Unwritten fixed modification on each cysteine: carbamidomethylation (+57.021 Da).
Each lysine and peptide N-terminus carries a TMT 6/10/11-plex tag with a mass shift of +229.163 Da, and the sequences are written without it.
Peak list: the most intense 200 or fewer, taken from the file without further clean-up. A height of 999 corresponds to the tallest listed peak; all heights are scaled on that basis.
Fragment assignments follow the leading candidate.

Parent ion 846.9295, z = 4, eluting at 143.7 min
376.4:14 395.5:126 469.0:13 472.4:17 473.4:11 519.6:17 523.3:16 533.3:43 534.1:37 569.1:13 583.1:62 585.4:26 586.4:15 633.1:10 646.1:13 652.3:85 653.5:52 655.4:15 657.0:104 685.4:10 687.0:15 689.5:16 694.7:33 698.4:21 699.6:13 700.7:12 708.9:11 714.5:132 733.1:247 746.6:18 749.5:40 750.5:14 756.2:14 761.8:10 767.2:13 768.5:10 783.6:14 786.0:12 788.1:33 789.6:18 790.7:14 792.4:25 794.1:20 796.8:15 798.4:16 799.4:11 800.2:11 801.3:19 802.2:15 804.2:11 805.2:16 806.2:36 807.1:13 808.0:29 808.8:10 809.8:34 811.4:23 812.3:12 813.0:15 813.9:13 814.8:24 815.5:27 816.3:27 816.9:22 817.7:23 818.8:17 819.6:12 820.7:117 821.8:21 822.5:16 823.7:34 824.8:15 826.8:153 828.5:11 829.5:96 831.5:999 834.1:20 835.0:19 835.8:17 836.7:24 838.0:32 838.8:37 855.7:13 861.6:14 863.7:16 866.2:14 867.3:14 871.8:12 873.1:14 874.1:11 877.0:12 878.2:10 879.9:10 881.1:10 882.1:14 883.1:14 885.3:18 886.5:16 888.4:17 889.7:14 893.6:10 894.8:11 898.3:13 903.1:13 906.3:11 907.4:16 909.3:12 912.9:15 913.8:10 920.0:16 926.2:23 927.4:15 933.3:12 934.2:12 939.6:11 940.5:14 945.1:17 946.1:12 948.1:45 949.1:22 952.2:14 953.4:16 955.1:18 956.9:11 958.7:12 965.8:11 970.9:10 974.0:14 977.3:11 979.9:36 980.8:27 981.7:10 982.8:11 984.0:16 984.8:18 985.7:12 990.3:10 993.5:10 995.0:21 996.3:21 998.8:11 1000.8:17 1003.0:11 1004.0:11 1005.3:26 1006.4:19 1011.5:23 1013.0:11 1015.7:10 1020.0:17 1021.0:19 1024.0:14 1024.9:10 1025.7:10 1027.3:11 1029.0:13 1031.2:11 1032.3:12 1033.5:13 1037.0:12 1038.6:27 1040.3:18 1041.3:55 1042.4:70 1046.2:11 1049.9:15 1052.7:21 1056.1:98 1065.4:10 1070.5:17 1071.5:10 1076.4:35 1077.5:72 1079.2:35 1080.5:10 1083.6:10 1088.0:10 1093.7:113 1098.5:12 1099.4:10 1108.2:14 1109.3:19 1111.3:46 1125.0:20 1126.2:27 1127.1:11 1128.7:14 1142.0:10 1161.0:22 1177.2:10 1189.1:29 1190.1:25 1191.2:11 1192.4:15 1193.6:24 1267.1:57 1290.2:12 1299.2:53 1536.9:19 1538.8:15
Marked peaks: {"395.5": "b3^2", "533.3": "b5^2", "652.3": "y5", "733.1": "b13^3", "749.5": "b9^2", "979.9": "y15^2", "1041.3": "b12^2", "1111.3": "y17^2"}
Plausible peptides:
1. KSDFEVFDALKLDSM(ox)ESSETSCR	99%
Elemental formula: C136[13C]12H237N32[15N]3O50S2
Precursor mass error: +1.6 ppm
Intensity explained: 12%
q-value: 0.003
Organism: Homo sapiens
Observed mass: 3383.689 Da

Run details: The sample under study is from Homo sapiens. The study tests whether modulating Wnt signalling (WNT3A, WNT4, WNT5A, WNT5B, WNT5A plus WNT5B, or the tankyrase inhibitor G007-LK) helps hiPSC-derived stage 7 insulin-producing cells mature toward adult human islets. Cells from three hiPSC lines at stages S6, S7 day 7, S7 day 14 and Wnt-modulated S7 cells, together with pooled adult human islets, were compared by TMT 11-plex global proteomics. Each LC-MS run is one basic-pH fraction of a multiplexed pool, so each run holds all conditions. Sample details: run type: fraction series; material: hiPSC-derived pancreatic endocrine cells and adult pancreatic islets (mixed in TMT pool); extract: basic pH reversed-phase peptide fraction. Cleaved with trypsin. These are CID spectra acquired on Orbitrap Fusion. Fragment masses are of low resolution, good to about 0.5 m/z.